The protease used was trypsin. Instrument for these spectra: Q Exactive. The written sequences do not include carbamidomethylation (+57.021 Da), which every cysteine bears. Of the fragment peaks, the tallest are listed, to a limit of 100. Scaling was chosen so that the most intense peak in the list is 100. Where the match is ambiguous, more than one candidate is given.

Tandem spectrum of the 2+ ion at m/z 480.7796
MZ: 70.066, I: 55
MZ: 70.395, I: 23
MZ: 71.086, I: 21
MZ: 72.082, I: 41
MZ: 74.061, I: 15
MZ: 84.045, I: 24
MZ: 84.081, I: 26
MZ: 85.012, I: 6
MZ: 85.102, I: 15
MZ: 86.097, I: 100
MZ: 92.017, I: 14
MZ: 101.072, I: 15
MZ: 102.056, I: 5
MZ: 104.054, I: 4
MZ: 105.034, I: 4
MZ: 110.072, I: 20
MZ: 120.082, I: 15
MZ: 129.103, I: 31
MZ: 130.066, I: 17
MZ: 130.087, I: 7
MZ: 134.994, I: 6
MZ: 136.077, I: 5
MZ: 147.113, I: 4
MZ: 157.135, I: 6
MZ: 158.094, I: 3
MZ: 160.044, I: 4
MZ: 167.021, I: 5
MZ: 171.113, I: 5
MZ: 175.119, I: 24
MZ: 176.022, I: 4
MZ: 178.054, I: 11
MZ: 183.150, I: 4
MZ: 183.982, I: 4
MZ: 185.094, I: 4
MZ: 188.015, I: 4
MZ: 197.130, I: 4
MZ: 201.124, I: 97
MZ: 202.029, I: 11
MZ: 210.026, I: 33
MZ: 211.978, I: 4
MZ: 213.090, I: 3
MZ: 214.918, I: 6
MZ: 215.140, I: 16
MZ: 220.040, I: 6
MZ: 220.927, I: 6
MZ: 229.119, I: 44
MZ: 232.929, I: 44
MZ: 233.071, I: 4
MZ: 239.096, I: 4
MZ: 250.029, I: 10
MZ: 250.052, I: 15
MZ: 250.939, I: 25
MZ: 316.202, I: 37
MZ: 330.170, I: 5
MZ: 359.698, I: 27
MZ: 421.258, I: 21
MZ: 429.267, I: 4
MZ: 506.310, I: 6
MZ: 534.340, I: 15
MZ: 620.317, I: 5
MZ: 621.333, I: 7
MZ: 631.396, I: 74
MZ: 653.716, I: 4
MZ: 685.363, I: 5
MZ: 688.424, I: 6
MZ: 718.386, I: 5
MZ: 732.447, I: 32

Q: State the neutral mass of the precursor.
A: First m/z − 1.00728, then × 2: 959.545 Da.

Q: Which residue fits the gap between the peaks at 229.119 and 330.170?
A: Observed difference: 101.051. Matching residue: threonine (T). Residue mass: 101.048.

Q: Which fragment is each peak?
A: 175.119 y1 | 421.258 y3 | 534.340 y4 | 631.396 y5 | 316.202 y5(2+) | 732.447 y6 | 229.119 b2 | 330.170 b3 | 158.094 y1-17 | 201.124 a2 | 197.130 int(IT-18) | 215.140 int(IT) | 70.066 Imm-P | 72.082 Imm-V | 74.061 Imm-T | 86.097 Imm-L/I | 120.082 Imm-F

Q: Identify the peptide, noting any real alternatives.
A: DITPIFVR
Certainty: 95%
Runners-up: none

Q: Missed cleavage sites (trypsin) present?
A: Zero missed sites.

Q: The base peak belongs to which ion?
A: That's Imm-L/I at m/z 86.097, in other words the immonium ion of leucine or isoleucine.

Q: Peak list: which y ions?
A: y1, y3, y4, y5 and y6.

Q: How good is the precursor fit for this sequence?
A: The mass error is +0.7 ppm, as the calculated m/z is 480.7793.